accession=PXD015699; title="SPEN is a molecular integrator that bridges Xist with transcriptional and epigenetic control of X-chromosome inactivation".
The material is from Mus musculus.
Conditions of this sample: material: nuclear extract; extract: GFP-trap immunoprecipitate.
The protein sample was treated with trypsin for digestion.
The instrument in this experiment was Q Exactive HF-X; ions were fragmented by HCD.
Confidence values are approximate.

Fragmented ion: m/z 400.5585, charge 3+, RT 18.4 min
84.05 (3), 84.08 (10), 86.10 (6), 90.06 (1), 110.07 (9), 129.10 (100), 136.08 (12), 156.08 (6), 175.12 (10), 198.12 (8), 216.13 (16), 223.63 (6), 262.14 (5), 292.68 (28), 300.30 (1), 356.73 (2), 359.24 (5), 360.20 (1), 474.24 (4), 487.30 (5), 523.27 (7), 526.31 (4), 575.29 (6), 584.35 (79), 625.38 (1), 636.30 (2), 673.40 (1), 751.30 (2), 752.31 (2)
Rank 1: LRQQVTNQGR, high
Calculated mass: 1198.6531 Da
Precursor error: +0.5 ppm
Organism: Mus musculus
Stretches of unproven order: L1-Q4, Q8-G9
Ions assigned:
ion	m/z
imm Q-17	84.05
imm L/I	86.10
y1	175.12
y3	360.20
y4	474.24
b4	526.31
y5	575.29
b5	625.38